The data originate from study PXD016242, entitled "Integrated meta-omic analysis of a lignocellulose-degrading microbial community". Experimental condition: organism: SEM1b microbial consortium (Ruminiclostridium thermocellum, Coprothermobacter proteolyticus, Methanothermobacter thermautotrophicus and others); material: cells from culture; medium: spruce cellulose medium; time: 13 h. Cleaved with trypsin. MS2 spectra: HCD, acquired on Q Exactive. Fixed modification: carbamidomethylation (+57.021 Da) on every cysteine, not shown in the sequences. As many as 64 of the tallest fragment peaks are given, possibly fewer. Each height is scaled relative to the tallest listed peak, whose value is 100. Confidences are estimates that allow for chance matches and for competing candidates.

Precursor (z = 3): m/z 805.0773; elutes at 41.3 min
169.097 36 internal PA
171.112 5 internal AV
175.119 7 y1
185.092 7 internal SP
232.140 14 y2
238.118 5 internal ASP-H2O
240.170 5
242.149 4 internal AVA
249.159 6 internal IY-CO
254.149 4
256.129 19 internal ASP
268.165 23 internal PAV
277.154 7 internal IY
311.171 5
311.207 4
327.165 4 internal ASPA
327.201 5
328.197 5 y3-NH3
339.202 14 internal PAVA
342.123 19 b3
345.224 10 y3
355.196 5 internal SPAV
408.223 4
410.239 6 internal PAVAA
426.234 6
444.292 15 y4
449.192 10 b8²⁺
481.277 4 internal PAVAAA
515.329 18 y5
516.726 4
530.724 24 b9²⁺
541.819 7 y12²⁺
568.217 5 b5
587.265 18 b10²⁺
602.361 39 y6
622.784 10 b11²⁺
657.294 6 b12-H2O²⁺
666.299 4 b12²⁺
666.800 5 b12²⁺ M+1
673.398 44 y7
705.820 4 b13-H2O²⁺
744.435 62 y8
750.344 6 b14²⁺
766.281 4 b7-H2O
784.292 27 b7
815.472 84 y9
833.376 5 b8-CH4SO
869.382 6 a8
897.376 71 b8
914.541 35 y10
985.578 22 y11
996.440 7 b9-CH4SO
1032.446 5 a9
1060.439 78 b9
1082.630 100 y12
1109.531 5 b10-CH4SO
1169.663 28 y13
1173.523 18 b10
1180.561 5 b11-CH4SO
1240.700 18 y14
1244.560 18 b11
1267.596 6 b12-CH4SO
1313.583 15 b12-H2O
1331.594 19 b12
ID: M[Oxidation]GHPESEIYLASPAVAAASAVLGR [99%]
Modified residues: oxidation on M1
Formula: C105H169N29O34S
Precursor error: -0.3 ppm
Share of listed intensity explained: 97%
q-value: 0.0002